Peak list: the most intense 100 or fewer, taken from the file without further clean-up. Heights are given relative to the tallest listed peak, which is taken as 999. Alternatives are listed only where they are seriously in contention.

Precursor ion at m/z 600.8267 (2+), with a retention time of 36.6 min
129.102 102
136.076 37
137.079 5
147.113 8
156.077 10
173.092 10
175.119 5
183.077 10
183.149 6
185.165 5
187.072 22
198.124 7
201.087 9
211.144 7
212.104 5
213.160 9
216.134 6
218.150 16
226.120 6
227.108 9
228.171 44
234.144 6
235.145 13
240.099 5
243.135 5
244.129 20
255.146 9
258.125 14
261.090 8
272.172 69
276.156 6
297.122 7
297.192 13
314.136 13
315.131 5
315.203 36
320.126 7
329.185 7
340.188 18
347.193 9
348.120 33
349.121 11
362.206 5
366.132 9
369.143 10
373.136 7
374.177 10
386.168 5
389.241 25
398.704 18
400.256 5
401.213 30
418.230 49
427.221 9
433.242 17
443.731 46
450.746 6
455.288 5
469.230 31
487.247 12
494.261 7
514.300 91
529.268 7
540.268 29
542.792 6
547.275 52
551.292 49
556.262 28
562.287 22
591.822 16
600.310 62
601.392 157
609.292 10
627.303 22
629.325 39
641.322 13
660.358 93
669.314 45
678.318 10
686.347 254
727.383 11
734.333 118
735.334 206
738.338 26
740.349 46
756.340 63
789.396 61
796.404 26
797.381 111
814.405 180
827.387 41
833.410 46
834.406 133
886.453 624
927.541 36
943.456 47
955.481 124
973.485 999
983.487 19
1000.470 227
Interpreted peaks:
* 147.11 = y1
* 218.15 = y2
* 347.19 = y3
* 418.23 = y4
* 547.28 = y5
* 660.36 = y6
* 789.40 = y7
* 886.45 = y8
* 443.73 = y8²⁺
* 973.49 = y9
* 487.25 = y9²⁺
* 551.29 = y10²⁺
* 228.17 = b2
* 315.20 = b3
* 129.10 = y1-H2O
* 329.19 = y3-H2O
* 529.27 = y5-H2O
* 955.48 = y9-H2O
* 211.14 = b2-NH3
* 297.19 = b3-H2O
* 591.82 = prec-H2O²⁺
* 173.09 = internal Q[Deamidated]A-CO
* 198.12 = internal KS-H2O
* 201.09 = internal Q[Deamidated]A
* 216.13 = internal KS
* 243.14 = internal EL
* 314.14 = internal SPE
* 340.19 = internal PEL
* 427.22 = internal SPEL
* 469.23 = internal PELQ[Deamidated]
* 540.27 = internal PELQ[Deamidated]A
* 669.31 = internal PELQ[Deamidated]AE
Proposed peptide: VKSPELQ[Deamidated]AEAK (0.99)
Modified residues: deamidation on Q7
Theoretical neutral mass: 1199.6398 Da
Cleavages seen: 10 of 10
From protein: Apolipoprotein A-II (APOA2, P02652)
Measured neutral mass: 1199.639 Da

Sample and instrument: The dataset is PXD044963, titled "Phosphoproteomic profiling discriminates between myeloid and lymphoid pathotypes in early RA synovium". Source species: Homo sapiens. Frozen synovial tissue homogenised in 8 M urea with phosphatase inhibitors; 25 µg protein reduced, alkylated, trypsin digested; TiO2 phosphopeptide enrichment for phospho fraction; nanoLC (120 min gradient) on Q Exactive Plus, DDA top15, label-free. Conditions of this sample: material: synovial tissue biopsy; clinical group: rheumatoid arthritis, lymphoid pathotype; treatment: none (treatment-naive); extract: total proteome. Protein digestion was performed with trypsin.